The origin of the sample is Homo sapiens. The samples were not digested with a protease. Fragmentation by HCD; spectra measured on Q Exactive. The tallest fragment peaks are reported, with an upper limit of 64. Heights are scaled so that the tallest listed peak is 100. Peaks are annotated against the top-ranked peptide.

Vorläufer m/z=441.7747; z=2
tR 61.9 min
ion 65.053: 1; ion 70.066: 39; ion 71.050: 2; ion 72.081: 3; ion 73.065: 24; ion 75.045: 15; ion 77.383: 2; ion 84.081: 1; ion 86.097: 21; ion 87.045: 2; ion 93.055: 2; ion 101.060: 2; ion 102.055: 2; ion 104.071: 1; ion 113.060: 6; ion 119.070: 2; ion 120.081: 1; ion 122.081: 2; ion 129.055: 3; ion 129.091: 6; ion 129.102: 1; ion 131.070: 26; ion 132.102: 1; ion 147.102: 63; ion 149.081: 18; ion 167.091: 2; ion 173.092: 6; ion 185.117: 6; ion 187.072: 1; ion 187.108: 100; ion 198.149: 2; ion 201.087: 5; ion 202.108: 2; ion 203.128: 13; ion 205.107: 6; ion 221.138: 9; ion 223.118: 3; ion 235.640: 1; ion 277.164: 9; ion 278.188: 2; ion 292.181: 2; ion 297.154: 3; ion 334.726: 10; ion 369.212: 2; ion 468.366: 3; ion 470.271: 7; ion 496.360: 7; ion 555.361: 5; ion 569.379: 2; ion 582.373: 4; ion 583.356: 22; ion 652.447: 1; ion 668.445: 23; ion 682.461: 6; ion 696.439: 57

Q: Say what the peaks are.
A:
| m/z | ion |
|---|---|
| 187.108 | y2 |
| 569.379 | y5 |
| 682.461 | y6 |
| 201.087 | b2 |
| 470.271 | b4 |
| 235.640 | b4(2+) |
| 583.356 | b5 |
| 292.181 | b5(2+) |
| 696.439 | b6 |
| 173.092 | a2 |
| 555.361 | a5 |
| 668.445 | a6 |
| 496.360 | internal-IRII |
| 70.066 | imm(P) |
| 86.097 | imm(L/I) |
| 102.055 | imm(E) |

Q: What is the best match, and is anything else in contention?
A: AEIRIIPA
Assignment confidence: 99%
Close rivals: nothing close

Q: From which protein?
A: Delta(24)-sterol reductase (DHCR24, Q15392), residues 227 to 234.

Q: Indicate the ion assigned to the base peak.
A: What appears at m/z 187.108 is y2, namely the last 2 residues (PA), charge 1+.